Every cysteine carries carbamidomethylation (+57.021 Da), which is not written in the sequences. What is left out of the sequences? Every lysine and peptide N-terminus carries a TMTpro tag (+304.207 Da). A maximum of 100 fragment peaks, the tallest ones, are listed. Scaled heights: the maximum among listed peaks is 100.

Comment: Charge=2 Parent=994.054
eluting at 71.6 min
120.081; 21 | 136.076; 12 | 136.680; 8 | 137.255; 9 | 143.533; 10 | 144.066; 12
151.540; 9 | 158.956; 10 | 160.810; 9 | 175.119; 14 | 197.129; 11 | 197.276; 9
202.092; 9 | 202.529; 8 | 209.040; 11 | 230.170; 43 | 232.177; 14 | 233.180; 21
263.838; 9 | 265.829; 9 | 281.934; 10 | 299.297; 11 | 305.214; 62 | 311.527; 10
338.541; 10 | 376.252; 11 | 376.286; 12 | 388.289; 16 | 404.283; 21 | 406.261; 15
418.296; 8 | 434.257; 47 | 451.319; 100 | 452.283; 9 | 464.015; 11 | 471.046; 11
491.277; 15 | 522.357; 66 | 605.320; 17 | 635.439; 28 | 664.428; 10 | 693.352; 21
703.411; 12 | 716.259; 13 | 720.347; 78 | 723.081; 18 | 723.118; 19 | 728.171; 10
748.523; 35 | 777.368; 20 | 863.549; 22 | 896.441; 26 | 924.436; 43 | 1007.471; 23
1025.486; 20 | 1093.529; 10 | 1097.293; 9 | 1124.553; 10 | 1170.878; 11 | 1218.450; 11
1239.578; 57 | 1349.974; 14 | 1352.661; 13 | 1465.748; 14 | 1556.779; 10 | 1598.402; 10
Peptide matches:
1) EGNDGFTVDILAK	high, 99%
Mods: only the fixed ones | Share of listed intensity explained: 57% | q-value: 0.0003 | From protein: Biorientation of chromosomes in cell division 1-like 1 (Bod1l1, M0RC54) | Location: 1342-1354
What each peak is: 451.319 is y1, 522.357 is y2, 635.439 is y3, 748.523 is y4, 863.549 is y5, 434.257 is b1, 491.277 is b2, 605.320 is b3, 720.347 is b4, 777.368 is b5, 924.436 is b6, 1025.486 is b7, 1124.553 is b8, 1239.578 is b9, 1352.661 is b10, 1465.748 is b11, 1007.471 is b7-18, 406.261 is a1, 896.441 is a6, 120.081 is F immonium, 305.214 is intact tag

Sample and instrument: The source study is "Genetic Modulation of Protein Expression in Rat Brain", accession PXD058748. Taxonomy: Rattus norvegicus. The sample: material: whole brain. The proteins had been digested by trypsin. Instrument = Orbitrap Fusion; fragmentation = HCD.